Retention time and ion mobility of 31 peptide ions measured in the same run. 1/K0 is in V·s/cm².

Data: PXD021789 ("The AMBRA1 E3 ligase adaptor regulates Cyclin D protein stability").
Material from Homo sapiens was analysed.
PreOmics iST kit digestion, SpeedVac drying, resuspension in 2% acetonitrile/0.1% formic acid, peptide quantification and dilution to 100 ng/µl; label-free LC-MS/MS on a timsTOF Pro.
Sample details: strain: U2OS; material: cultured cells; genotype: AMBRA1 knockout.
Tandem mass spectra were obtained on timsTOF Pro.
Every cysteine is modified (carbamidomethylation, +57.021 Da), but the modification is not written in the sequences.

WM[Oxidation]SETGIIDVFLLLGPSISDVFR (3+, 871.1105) RT 47.0 min; 1/K0 = 1.042
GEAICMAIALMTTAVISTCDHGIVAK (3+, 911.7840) RT 42.0 min; 1/K0 = 1.127
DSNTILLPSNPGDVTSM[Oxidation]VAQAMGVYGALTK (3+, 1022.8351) RT 37.5 min; 1/K0 = 1.182
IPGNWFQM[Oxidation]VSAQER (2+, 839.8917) RT 23.0 min; 1/K0 = 1.077
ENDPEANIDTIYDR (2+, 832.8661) RT 17.6 min; 1/K0 = 1.075
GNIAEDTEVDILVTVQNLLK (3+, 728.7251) RT 46.4 min; 1/K0 = 0.980
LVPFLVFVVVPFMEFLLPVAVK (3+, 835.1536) RT 47.4 min; 1/K0 = 1.063
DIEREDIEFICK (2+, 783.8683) RT 19.1 min; 1/K0 = 1.049
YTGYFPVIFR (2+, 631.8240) RT 28.1 min; 1/K0 = 0.938
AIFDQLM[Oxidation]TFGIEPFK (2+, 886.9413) RT 33.5 min; 1/K0 = 1.118
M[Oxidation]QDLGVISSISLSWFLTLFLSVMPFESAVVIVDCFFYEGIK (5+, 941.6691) RT 29.6 min; 1/K0 = 1.127
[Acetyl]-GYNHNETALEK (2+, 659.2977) RT 14.9 min; 1/K0 = 0.966
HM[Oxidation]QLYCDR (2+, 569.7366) RT 1.1 min; 1/K0 = 0.891
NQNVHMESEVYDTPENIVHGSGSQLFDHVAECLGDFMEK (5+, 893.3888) RT 34.6 min; 1/K0 = 1.071
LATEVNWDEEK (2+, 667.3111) RT 15.0 min; 1/K0 = 0.975
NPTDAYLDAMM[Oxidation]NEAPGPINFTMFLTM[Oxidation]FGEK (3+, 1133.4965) RT 41.8 min; 1/K0 = 1.141
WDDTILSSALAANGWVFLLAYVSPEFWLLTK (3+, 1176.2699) RT 47.2 min; 1/K0 = 1.190
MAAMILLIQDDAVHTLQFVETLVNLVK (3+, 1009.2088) RT 47.2 min; 1/K0 = 1.099
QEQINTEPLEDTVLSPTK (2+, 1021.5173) RT 22.0 min; 1/K0 = 1.192
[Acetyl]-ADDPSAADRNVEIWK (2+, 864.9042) RT 18.9 min; 1/K0 = 1.090
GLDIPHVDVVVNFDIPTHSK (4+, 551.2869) RT 28.3 min; 1/K0 = 0.898
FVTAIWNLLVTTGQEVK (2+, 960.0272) RT 38.0 min; 1/K0 = 1.160
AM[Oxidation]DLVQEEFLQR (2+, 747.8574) RT 20.6 min; 1/K0 = 1.028
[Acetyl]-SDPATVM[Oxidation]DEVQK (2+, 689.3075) RT 6.9 min; 1/K0 = 0.974
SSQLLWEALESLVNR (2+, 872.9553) RT 40.0 min; 1/K0 = 1.101
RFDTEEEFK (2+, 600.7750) RT 10.1 min; 1/K0 = 0.929
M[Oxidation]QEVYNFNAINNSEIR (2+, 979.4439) RT 20.4 min; 1/K0 = 1.150
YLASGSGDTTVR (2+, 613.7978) RT 7.4 min; 1/K0 = 0.918
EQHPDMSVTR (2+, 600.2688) RT 5.4 min; 1/K0 = 0.895
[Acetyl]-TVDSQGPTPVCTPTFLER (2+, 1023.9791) RT 20.7 min; 1/K0 = 1.169
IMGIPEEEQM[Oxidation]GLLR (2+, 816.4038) RT 22.5 min; 1/K0 = 1.068